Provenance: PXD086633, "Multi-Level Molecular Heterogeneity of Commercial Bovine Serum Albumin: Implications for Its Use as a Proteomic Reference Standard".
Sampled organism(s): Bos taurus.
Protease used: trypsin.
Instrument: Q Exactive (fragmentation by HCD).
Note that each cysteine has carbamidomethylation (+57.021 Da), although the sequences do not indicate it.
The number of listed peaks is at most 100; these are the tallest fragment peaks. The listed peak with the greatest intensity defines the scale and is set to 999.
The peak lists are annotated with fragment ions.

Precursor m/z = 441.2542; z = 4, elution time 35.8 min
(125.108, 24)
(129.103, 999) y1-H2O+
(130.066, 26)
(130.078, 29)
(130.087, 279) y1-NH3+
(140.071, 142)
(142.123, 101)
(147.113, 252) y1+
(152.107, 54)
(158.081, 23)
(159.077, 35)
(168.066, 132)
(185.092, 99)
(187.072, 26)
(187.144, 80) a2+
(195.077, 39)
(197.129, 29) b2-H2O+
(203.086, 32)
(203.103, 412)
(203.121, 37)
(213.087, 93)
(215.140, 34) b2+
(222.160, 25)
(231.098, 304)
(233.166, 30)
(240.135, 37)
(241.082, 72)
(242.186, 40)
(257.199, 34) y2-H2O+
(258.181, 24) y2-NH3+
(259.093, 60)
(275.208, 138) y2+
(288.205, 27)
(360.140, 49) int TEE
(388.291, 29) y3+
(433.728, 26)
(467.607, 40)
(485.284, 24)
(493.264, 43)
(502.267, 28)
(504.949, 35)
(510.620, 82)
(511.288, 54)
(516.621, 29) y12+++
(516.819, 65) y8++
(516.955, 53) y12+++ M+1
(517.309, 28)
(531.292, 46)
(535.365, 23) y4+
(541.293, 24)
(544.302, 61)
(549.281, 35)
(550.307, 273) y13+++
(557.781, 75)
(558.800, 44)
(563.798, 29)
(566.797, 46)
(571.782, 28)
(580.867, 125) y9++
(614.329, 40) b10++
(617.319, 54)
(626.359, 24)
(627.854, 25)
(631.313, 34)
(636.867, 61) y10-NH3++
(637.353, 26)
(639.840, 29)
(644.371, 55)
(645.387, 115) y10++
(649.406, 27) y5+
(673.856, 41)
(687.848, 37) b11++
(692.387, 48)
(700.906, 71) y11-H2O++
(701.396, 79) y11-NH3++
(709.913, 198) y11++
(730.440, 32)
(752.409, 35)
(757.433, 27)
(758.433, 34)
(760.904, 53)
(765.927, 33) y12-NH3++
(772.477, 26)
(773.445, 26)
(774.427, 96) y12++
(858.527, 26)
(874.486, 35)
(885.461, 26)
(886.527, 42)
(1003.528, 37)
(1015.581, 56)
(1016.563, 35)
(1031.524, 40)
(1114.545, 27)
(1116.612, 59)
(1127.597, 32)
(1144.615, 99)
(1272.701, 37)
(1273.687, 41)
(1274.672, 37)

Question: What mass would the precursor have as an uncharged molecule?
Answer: Computed: 1760.988 Da. Method: (m/z − 1.00728) × 4.

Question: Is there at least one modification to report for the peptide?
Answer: None to report.

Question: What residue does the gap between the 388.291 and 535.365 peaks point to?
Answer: A gap of 147.074 fits phenylalanine (F), residue mass 147.068.

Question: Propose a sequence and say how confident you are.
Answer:
1. LTEEEKNRLNFLKK (confidence 99%)